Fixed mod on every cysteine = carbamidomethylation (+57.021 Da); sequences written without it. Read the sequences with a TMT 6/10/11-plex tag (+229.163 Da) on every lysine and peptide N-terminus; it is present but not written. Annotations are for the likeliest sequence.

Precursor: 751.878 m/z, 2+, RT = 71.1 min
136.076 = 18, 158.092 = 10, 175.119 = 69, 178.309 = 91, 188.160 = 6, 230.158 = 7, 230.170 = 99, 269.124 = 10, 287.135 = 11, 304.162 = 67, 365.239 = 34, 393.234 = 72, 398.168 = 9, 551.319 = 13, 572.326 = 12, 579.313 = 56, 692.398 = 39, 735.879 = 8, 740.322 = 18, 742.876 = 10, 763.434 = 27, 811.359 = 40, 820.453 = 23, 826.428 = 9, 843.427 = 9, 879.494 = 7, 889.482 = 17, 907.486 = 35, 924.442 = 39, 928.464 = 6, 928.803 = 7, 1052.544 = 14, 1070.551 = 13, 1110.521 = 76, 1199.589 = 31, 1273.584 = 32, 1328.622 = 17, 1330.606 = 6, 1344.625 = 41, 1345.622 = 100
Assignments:
136.076  immonium Y
158.092  y1-NH3
175.119  y1
230.170  tag ion
287.135  y2-NH3
304.162  y2
365.239  a1
393.234  b1
551.319  a2
579.313  b2
692.398  b3
740.322  y6
742.876  precursor-H2O++
763.434  b4
811.359  y7
820.453  b5
879.494  a6
889.482  b6-H2O
907.486  b6
924.442  y8
1052.544  b7-H2O
1070.551  b7
1110.521  y9
1199.589  b8
Candidates, best first:
1. YWLAGSYEER: 0.99
Mods: only the fixed ones; Formula: C67[13C]4H100N15[15N]O20; Monoisotopic mass: 1501.7404 Da; Stretches of unproven order: none

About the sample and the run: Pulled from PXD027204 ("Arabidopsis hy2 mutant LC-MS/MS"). The material is from Arabidopsis thaliana. Seedlings lysed in urea/SDS buffer, FASP digestion, TMT6 labelling, offline pre-fractionation on Ultimate 3000, nano-LC-MS/MS on Orbitrap Fusion Lumos with EASY-nLC; Proteome Discoverer 2.1 and Scaffold Q+. Recorded for this sample: strain: Col-4; material: seedlings; genotype: wild type; medium: half-strength Murashige and Skoog, 1% sucrose, agar; fraction: 5. Proteins were cut into peptides with trypsin. The measurements used Orbitrap Fusion Lumos as the mass spectrometer and HCD for fragmentation.